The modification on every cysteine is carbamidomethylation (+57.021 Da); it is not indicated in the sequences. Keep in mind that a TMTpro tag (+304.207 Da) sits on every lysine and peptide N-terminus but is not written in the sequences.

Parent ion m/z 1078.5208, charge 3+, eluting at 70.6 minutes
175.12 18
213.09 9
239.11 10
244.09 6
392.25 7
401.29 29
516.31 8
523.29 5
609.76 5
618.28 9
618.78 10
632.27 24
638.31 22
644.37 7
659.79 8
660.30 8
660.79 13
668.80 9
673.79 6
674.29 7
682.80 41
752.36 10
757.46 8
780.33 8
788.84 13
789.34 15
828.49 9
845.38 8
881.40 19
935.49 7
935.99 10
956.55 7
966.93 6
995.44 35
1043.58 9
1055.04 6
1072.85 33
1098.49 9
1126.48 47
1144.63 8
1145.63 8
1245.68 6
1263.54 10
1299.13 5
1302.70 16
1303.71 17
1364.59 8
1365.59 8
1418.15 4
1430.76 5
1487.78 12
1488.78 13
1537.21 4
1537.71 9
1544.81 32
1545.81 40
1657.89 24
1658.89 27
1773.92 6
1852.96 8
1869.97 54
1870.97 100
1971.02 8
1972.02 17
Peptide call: SMDNENMHTPDIGGQGTTSQAIQDIIR
Posterior probability: 99%
Could also be: none
Modifications: only the fixed ones | Chemical formula: C126[13C]7H218N38[15N]2O49S2 | Precursor error: -0.2 ppm | Matched intensity: 88% | Bond coverage: 24 of 26 | Protein: Isocitrate dehydrogenase [NAD] subunit gamma 1, mitochondrial (Idh3g, P70404) | Organism: Mus musculus | Observed mass: 3232.541 Da
Peak identities: y1+ 175.12, int PD 213.09, int HT 239.11, int NE 244.09, b1+ 392.25, y3+ 401.29, y4+ 516.31, b2+ 523.29, b8++ 632.27, b3+ 638.31, y5+ 644.37, b9-H2O++ 673.79, b9-H2O++ M+1 674.29, b9++ 682.80, b4+ 752.36, y6+ 757.46, b11++ 788.84, b11++ M+1 789.34, y7+ 828.49, b12++ 845.38, b5+ 881.40, y18++ 935.49, y18++ M+1 935.99, y8+ 956.55, b6+ 995.44, y9+ 1043.58, precursor-NH3+++ 1072.85, a7+ 1098.49, b7+ 1126.48, y10+ 1144.63, y10+ M+1 1145.63, y11+ 1245.68, b8+ 1263.54, y12+ 1302.70, y12+ M+1 1303.71, b9+ 1364.59, b9+ M+1 1365.59, y13+ 1430.76, y14+ 1487.78, y14+ M+1 1488.78, y15+ 1544.81, y15+ M+1 1545.81, y16+ 1657.89, y16+ M+1 1658.89, y18+ 1869.97, y18+ M+1 1870.97, y19+ 1971.02, y19+ M+1 1972.02

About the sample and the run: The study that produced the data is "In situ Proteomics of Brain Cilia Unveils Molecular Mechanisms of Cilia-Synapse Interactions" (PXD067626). This one is from Mus musculus. Sample details: extract: streptavidin-enriched biotinylated proteins; fraction: fraction 4. Proteolysis: trypsin. The experiment used HCD for fragmentation.